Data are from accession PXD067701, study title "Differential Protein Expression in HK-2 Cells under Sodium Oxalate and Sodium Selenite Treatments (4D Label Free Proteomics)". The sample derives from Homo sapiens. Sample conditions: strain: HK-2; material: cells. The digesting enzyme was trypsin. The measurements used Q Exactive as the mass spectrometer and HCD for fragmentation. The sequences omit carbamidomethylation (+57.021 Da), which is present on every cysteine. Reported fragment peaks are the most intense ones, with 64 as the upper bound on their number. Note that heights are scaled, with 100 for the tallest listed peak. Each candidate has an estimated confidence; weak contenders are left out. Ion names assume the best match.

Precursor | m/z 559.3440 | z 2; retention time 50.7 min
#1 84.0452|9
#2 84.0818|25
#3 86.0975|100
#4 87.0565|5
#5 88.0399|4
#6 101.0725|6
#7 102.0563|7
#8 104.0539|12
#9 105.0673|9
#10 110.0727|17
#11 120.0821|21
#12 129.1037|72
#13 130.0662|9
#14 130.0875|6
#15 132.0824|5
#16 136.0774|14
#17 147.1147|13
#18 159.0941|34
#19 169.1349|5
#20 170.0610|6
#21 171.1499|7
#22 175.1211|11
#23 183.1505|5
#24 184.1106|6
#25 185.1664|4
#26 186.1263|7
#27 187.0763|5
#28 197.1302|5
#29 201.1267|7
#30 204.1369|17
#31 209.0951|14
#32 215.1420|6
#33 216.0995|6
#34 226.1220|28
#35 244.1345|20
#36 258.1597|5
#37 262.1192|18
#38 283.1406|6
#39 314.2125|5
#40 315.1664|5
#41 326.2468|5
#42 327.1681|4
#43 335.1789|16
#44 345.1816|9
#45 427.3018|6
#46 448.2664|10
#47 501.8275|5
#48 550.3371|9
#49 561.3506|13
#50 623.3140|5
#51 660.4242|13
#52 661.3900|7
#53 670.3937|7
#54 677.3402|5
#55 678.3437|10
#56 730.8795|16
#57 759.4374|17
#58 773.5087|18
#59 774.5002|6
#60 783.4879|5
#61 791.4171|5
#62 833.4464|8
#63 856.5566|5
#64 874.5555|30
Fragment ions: 147.1147 (y1+), 204.1369 (y2+), 335.1789 (y3+), 448.2664 (y4+), 561.3506 (y5+), 660.4242 (y6+), 773.5087 (y7+), 874.5555 (y8+), 501.8275 (y9++), 244.1345 (b2+), 345.1816 (b3+), 129.1037 (y1-H2O+), 130.0875 (y1-NH3+), 186.1263 (y2-H2O+), 226.1220 (b2-H2O+), 327.1681 (b3-H2O+), 88.0399 (a1+), 550.3371 (precursor-H2O++), 314.2125 (internal TLV), 326.2468 (internal LVL), 84.0818 (imm. K-NH3), 86.0975 (imm. L/I), 104.0539 (imm. M)
Leading candidate: DKTLVLLMGK
Reliability: 0.99
Precursor error: +14.1 ppm
Cleavages seen: 9 of 9
Protein match: Profilin-1 (PFN1, P07737)
Residues: 107-116
Cleavage: one end was not made by the enzyme
Order taken from the database: none